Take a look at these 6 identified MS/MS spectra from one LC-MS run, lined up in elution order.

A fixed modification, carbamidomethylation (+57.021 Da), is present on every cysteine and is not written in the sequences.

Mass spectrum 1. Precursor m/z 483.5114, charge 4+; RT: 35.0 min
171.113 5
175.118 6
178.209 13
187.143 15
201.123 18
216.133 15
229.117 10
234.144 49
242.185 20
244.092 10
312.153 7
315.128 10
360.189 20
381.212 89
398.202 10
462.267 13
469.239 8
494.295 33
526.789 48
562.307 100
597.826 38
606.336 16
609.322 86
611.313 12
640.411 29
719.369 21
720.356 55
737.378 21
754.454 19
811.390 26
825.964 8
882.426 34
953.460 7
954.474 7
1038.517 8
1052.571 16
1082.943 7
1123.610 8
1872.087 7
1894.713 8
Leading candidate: IKIERPDAEAAQDIFSK
Conf.: 99%
Chemical formula: C85H139N23O28 | Share of listed intensity explained: 76% | Protein: Proteasome-associated ATPase (mpa, A0QZ54) | Protein positions: 439-455 | Observed mass: 1930.016 Da
Fragment ions: [(201.123, "internal DI-CO"), (216.133, "y2-H2O"), (229.117, "internal DI"), (234.144, "y2"), (242.185, "b2"), (244.092, "internal QD"), (315.128, "internal AQD"), (360.189, "y6-H2O++"), (381.212, "y3"), (462.267, "b8++"), (494.295, "y4"), (526.789, "b9++"), (562.307, "b10++"), (597.826, "b11++"), (609.322, "y5"), (640.411, "b5"), (719.369, "b13++"), (720.356, "y6-NH3"), (737.378, "y6"), (1052.571, "b9"), (1123.610, "b10")]

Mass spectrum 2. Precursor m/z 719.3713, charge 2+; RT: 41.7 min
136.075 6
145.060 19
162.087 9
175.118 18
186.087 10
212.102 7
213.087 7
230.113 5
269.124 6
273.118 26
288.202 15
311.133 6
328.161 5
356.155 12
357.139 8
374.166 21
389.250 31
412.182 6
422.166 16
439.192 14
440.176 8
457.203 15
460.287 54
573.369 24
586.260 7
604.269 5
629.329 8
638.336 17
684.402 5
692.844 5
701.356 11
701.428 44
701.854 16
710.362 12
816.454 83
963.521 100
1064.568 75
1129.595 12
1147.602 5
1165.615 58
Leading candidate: SGQTTFDQIATLR
Conf.: 99%
Chemical formula: C61H100N18O22 | Share of listed intensity explained: 82% | Protein: ABC transporter (MSMEG_1704, A0QT42) | Protein positions: 205-217 | Observed mass: 1436.728 Da
Fragment ions: [(145.060, "b2"), (175.118, "y1"), (186.087, "internal GQ"), (212.102, "internal QT-H2O"), (230.113, "internal QT"), (273.118, "b3"), (288.202, "y2"), (356.155, "b4-H2O"), (357.139, "b4-NH3"), (374.166, "b4"), (389.250, "y3"), (457.203, "b5-H2O"), (460.287, "y4"), (573.369, "y5"), (604.269, "b6-H2O"), (638.336, "y11-H2O++"), (684.402, "y6-NH3"), (701.428, "y6"), (710.362, "p-H2O++"), (816.454, "y7"), (963.521, "y8"), (1064.568, "y9"), (1147.602, "y10-H2O"), (1165.615, "y10")]

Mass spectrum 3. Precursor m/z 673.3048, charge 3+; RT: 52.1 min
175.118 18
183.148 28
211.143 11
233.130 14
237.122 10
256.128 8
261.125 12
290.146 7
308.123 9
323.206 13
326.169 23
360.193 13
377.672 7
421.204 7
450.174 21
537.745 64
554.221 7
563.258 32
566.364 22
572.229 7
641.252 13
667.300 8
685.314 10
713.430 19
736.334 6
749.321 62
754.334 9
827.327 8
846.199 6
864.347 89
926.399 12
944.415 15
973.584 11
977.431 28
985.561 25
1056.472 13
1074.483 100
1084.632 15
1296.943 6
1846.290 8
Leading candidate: YTSGYLCVPLDGEICDR
Conf.: 99%
Chemical formula: C86H132N22O30S2 | Share of listed intensity explained: 74% | Protein: Riboflavin biosynthesis protein RibBA (ribAB, I7GAE8) | Protein positions: 52-68 | Observed mass: 2016.893 Da
Fragment ions: [(175.118, "y1"), (183.148, "internal PL-CO"), (211.143, "internal PL"), (237.122, "a2"), (290.146, "y2"), (308.123, "internal SGY"), (326.169, "internal PLD"), (421.204, "internal SGYL"), (450.174, "y3"), (537.745, "y9++"), (554.221, "b5-H2O"), (563.258, "y4"), (572.229, "b5"), (667.300, "y11++"), (685.314, "b6"), (749.321, "y6"), (827.327, "b7-H2O"), (864.347, "y7"), (926.399, "b8-H2O"), (944.415, "b8"), (977.431, "y8"), (1056.472, "y9-H2O"), (1074.483, "y9")]

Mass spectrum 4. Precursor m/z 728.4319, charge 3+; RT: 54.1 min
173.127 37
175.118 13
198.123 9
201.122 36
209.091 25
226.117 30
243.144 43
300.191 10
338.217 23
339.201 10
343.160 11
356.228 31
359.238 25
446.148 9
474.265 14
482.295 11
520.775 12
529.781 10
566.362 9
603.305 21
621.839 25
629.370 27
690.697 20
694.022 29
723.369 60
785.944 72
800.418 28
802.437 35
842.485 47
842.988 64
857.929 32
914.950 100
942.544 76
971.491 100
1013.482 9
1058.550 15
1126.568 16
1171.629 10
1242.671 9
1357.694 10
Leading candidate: SLVSLIGAESLKDKLGLVANR
Conf.: 90%
Chemical formula: C96H171N27O30 | Share of listed intensity explained: 33% | Protein: Radical SAM domain protein (MSMEG_5410, A0R3B3) | Protein positions: 358-378 | Observed mass: 2182.274 Da
Fragment ions: [(173.127, "a2"), (175.118, "y1"), (201.122, "b2"), (300.191, "b3"), (482.295, "b5-H2O"), (629.370, "y6"), (785.944, "y15++"), (842.485, "y16++"), (842.988, "y16++ 13C"), (942.544, "y18++")]
Another precursor seems to contribute: NKLNDLEDALQQAKEDLAR/3 at m/z 728.71, with b2 243.144, b3 356.228, y3 359.238, y4 474.265, y5 603.305, y7 802.437, b9 1013.482, y9 1058.550, b10 1126.568, y10 1171.629, y11 1242.671, y12 1357.694

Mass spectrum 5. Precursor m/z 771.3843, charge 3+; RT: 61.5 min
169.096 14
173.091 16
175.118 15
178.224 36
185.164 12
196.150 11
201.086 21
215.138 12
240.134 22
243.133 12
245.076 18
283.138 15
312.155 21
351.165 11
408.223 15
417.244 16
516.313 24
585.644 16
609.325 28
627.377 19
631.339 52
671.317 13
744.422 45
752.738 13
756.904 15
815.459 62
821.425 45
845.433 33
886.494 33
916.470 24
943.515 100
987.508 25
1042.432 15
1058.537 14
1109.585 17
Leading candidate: ASFDETKLAENYGAALDEVLR
Conf.: 90%
Chemical formula: C101H158N26O36 | Share of listed intensity explained: 38% | Protein: Large ribosomal subunit protein uL1 (rplA, A0QS46) | Protein positions: 178-198 | Observed mass: 2311.131 Da
Fragment ions: [(175.118, "y1"), (516.313, "y4"), (631.339, "y5"), (744.422, "y6"), (815.459, "y7"), (886.494, "y8"), (943.515, "y9")]
Another precursor seems to contribute: AEPAAPAPVEKPTAAPVDEIAAAAEEVAAQAK/4 at m/z 771.65, with b2 201.086, y4 417.244, y8 845.433, y9 916.470, y10 987.508, y11 1058.537

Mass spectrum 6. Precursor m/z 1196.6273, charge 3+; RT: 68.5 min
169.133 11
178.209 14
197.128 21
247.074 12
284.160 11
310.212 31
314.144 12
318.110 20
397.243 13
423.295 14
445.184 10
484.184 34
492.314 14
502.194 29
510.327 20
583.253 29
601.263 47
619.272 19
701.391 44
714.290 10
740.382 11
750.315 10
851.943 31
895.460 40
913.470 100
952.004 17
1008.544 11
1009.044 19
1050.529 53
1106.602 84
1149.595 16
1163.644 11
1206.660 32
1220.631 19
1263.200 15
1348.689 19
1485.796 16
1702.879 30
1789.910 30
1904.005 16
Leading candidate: DMATTVMGQQISLPVIISPTGVQAVHPDGEVAVAR
Conf.: 99%
Chemical formula: C155H259N43O50S2 | Share of listed intensity explained: 83% | Observed mass: 3586.860 Da
Fragment ions: [(169.133, "internal PV-CO"), (197.128, "internal PV"), (247.074, "b2"), (310.212, "internal LPV"), (314.144, "internal GQQ"), (318.110, "b3"), (397.243, "internal SLPV"), (423.295, "internal LPVI"), (445.184, "internal MGQQ"), (502.194, "b5-H2O"), (510.327, "internal PVIIS"), (601.263, "b6-H2O"), (619.272, "b6"), (701.391, "y7"), (750.315, "b7"), (851.943, "y17++"), (895.460, "y18++"), (913.470, "y9"), (952.004, "y19++"), (1008.544, "y20++"), (1009.044, "y20++ 13C"), (1050.529, "y10"), (1106.602, "y22++"), (1149.595, "y11"), (1206.660, "y24++"), (1220.631, "y12"), (1263.200, "y25++"), (1348.689, "y13"), (1702.879, "y17"), (1789.910, "y18")]

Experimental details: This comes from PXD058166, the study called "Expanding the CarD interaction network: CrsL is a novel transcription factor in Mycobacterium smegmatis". The sample analysed here came from Mycolicibacterium smegmatis. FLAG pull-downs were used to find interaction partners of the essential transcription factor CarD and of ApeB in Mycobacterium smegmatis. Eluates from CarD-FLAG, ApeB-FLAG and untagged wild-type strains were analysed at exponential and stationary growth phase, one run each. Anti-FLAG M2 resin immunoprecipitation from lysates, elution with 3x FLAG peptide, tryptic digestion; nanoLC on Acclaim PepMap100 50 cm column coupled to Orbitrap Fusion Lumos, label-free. The protein sample was treated with trypsin for digestion. Setup: Orbitrap Fusion Lumos, HCD.